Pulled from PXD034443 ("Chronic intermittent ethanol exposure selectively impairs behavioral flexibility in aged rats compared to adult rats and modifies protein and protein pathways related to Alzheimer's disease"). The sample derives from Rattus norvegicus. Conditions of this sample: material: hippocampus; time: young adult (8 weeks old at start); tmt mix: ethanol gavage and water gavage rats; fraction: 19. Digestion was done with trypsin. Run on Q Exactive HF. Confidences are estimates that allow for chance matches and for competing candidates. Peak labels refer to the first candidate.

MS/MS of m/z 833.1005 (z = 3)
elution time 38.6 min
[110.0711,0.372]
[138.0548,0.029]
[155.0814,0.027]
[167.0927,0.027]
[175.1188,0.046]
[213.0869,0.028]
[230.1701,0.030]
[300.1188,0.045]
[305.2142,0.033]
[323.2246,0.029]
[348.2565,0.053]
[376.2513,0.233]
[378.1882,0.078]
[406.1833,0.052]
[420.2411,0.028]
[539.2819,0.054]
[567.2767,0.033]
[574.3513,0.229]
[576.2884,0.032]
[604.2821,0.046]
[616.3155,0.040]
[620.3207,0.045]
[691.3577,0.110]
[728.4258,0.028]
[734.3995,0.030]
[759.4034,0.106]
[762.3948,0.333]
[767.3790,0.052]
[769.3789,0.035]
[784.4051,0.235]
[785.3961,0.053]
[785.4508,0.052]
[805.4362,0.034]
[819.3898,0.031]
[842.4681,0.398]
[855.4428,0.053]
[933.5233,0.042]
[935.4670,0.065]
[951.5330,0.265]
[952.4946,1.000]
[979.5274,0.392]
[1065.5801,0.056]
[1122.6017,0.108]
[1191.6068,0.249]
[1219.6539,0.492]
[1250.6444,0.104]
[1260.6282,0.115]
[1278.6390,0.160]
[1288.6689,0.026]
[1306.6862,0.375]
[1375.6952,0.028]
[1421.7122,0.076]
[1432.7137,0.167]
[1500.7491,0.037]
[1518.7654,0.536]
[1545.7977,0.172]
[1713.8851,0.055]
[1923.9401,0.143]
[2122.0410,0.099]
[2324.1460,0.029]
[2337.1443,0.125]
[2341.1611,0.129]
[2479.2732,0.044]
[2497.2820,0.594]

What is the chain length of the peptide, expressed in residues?
23 residues.

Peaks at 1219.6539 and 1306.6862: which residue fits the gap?
The residue mass of serine (S) is 87.0320, which matches the gap of 87.0323.

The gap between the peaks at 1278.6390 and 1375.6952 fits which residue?
Gap: 97.0562 | Match: proline (P) | Residue mass: 97.0528

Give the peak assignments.
y1 +R = 175.12, y5 = 616.32, y7 +PA = 784.41, y8 +A = 855.44, y9 +P = 952.49, y10 +L = 1065.58, y11 +G = 1122.60, y12 +P = 1219.65, y13 +S = 1306.69, y14 +D = 1421.71, y15 +P = 1518.77, y20 = 1923.94, y22 +PT = 2122.04, b1 +(+304.21)-A = 376.25, b3 +PT = 574.35, b5 +PG = 728.43, b6 +G = 785.45, b7 +G = 842.47, b8 +H = 979.53, b10 +PD = 1191.61, b11 +S = 1278.64, b12 +P = 1375.70, b13 +G = 1432.71, b14 +L = 1545.80, b16 +PA = 1713.89, y7-NH3 = 767.38, y9-NH3 = 935.47, y13-H2O = 1288.67, y15-H2O = 1500.75, b11-H2O = 1260.63, a1 = 348.26, a8 = 951.53, a11 = 1250.64, parent = 2497.28, internal PG = 155.08, internal PD = 213.09, internal PDS = 300.12, internal PGGGH = 406.18, internal PDSPGL = 567.28, imm. H = 110.07, tag ion = 305.21

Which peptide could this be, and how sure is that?
(+304.21)-APTPGGGHPDSPGLPAPAGQQQR
Conf.: very strong, 99%

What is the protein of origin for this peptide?
Amyloid-beta A4 precursor protein-binding family A member 1 (Apba1, O35430), residues 304 to 326.

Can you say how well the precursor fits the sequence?
From the calculated m/z, 833.1004, an error of +0.1 ppm follows.